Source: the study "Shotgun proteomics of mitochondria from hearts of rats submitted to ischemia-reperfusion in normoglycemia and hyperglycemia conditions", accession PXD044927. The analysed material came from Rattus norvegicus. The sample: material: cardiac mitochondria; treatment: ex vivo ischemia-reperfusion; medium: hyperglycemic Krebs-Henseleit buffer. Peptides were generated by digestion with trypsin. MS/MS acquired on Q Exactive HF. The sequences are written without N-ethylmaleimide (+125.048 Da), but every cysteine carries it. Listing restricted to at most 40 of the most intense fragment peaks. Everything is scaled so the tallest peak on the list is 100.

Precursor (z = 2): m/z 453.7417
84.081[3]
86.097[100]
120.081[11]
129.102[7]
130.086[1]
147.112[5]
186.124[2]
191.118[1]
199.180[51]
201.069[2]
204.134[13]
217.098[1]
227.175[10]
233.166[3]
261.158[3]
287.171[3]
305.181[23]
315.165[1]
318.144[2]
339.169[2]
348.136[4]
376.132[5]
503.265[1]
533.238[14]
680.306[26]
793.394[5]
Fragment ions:
86.097,imm(L/I)
199.180,a2
680.306,y5
305.181,y3
533.238,y4
204.134,y2
120.081,imm(F)
227.175,b2
129.102,y1-18
793.394,y6
376.132,internal-FC
147.112,y1
348.136,internal-FC-28
287.171,y3-18
233.166,internal-IF-28
84.081,imm(K-17)
261.158,internal-IF
186.124,y2-18
130.086,y1-17
Candidate peptides:
- LIFCTGK (50%)
- LLFCTGK (50%)
These differ only by I and L, which have the same mass.